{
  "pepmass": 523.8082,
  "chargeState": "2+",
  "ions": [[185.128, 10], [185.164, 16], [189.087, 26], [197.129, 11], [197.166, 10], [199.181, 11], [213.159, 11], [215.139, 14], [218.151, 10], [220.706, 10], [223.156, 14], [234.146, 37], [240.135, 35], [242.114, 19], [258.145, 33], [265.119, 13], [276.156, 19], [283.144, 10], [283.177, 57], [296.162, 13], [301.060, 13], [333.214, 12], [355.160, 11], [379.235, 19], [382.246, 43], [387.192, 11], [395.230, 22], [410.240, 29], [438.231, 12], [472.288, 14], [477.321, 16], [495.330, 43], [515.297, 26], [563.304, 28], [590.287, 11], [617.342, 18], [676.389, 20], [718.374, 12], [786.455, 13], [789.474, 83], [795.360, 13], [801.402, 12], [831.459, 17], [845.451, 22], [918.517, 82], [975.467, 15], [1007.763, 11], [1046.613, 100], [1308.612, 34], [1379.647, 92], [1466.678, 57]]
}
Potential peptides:
- KELITEVSK: 99%
Formula: C46H83N11O16 | Precursor error: -0.1 ppm | Matched intensity: 35% | Bond coverage: 6 of 8 | Protein's organism: Saccharomyces cerevisiae | Stretches of unproven order: T5-E6, S8-K9
Labelled peaks: 234.146 (y2) | 240.135 (b2-H2O) | 258.145 (b2) | 333.214 (y3) | 515.297 (precursor-NH3++) | 563.304 (y5) | 676.389 (y6) | 789.474 (y7) | 918.517 (y8) | 1046.613 (precursor)

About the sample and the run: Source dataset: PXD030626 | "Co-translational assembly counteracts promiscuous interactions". The sample derives from Saccharomyces cerevisiae. Sample details: material: affinity pull-down eluate. Digestion of the proteins employed trypsin. The mass spectrometer used for acquisition was Orbitrap Fusion Lumos. The peak lists were processed by MaxQuant, which moves fragments of known charge to their 1+ m/z.